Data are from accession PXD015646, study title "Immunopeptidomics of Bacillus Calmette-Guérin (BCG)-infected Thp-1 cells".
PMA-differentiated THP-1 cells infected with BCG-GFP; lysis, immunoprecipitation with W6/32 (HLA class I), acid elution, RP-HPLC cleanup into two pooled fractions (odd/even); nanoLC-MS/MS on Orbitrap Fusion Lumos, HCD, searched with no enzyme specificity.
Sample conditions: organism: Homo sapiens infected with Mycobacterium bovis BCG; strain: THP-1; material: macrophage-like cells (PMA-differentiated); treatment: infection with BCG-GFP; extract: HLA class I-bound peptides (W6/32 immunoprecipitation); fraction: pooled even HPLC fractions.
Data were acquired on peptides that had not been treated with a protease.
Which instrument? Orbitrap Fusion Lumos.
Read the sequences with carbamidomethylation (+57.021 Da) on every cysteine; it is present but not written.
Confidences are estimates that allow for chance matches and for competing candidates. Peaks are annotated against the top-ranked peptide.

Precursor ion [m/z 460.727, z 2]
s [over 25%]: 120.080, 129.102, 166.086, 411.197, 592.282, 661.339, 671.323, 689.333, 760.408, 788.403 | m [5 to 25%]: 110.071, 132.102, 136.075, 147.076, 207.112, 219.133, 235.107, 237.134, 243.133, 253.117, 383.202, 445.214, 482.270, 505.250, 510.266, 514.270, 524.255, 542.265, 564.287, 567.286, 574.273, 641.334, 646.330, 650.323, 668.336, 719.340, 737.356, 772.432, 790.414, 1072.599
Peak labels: {"y1": 166.086, "y2": 253.117, "b4": 411.197, "b5": 510.266, "b6": 567.286, "b7": 668.336, "y2-H2O": 235.107, "b7-H2O": 650.323, "b8-H2O": 737.356, "a2": 147.076, "a4": 383.202, "a5": 482.270, "imm H": 110.071, "imm F": 120.080}
Proposed peptides:
1. SSVHVGTSF - 0.99
PTMs: none
Monoisotopic mass: 919.4399 Da
Intensity explained: 33%
Cleavages seen: 5 of 8
Measured neutral mass: 919.439 Da
Order taken from the database: S1-H4